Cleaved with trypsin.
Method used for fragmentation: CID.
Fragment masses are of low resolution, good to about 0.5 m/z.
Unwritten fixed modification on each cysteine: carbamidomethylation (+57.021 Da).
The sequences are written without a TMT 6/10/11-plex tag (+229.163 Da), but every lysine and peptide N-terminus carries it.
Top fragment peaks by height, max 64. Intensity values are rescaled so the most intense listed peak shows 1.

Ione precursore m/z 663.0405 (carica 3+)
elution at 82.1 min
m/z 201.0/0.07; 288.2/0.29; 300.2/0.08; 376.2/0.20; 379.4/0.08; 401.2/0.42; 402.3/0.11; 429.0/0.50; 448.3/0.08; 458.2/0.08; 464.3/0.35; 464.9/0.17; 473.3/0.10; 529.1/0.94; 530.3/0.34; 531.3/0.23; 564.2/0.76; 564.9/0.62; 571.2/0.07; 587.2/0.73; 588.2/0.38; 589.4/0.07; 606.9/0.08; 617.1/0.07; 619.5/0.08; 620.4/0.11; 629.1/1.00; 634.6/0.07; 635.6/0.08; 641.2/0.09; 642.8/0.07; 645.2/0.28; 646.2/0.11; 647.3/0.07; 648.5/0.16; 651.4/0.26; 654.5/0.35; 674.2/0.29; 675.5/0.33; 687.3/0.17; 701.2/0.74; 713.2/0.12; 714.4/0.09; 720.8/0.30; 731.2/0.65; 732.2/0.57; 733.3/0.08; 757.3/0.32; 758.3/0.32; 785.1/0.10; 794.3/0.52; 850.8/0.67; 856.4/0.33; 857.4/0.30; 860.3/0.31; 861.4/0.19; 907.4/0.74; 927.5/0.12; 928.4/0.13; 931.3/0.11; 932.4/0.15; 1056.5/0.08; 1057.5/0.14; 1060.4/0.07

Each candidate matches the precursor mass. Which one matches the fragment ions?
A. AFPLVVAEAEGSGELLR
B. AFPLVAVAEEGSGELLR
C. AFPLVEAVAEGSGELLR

A; AFPLVVAEAEGSGELLR. Series b and y, matched ions: 15 for A, 12 for B and 12 for C.

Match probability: 0.99
What each peak is: 288.2 y2 +LR | 401.2 y3 +L | 201.0 y3^2 | 530.3 y4 +E | 587.2 y5 +G | 674.2 y6 +S | 731.2 y7 +G | 860.3 y8 +E | 931.3 y9 +A | 1060.4 y10 +E | 448.3 b2 +AF | 757.3 b5 +PLV | 856.4 b6 +V | 927.5 b7 +A | 1056.5 b8 +E | 529.1 b8^2 | 564.2 b9^2 +A | 629.1 b10^2 +E | 701.2 b12^2 +GS | 794.3 b14^2 +GE | 850.8 b15^2 +L | 907.4 b16^2 +L | 606.9 y12-18^2 | 648.5 b11-18^2 | 402.3 y3 13C | 588.2 y5 13C | 861.4 y8 13C